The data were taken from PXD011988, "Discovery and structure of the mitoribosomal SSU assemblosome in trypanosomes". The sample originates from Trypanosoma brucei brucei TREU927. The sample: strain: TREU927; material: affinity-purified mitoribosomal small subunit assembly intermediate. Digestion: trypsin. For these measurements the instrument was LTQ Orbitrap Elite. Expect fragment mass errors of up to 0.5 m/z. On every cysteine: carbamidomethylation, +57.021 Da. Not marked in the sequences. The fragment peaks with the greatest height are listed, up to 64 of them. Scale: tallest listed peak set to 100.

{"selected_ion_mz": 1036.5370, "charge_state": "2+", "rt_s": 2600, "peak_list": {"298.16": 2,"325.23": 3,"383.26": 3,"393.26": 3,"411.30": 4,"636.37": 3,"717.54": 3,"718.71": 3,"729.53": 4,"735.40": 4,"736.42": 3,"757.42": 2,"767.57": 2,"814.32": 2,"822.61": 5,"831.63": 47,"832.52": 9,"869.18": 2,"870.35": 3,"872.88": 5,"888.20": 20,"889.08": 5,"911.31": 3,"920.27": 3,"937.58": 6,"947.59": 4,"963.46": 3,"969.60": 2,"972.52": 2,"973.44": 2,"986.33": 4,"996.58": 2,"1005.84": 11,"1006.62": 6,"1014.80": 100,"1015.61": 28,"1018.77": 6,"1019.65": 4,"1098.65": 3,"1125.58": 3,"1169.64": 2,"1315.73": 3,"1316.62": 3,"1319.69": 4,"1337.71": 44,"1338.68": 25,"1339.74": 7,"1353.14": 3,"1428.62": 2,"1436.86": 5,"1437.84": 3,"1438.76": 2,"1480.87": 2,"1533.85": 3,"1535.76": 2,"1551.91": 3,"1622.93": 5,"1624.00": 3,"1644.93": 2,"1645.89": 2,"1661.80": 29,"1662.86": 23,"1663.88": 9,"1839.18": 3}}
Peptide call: TPVLPQVPAAEVQQAASESK with a sodium ion in place of a proton (+21.982 Da); the site is not settled
Reliability: probable, 90%
Protein match: Large ribosomal subunit protein mL46 (Tb07.26A24.460, Q57X87)
Protein's organism: Trypanosoma brucei
Observed mass: 2071.059 Da
What each peak is: 947.59: y9, 1098.65: y10, 1169.64: y11, 1337.71: y13, 1436.86: y14, 1661.80: y16, 831.63: y16^2+, 888.20: y17^2+, 937.58: y18^2+, 298.16: b3, 411.30: b4, 636.37: b6, 735.40: b7, 832.52: b8, 1125.58: b11, 1480.87: b14, 1551.91: b15, 1622.93: b16, 1319.69: y13-18, 1644.93: y16-17, 393.26: b4-18, 717.54: b7-18, 1533.85: b15-18, 383.26: a4, 1338.68: y13 iso1, 1437.84: y14 iso1, 1624.00: b16 iso1, 1645.89: y16-17 iso1, 1662.86: y16 iso1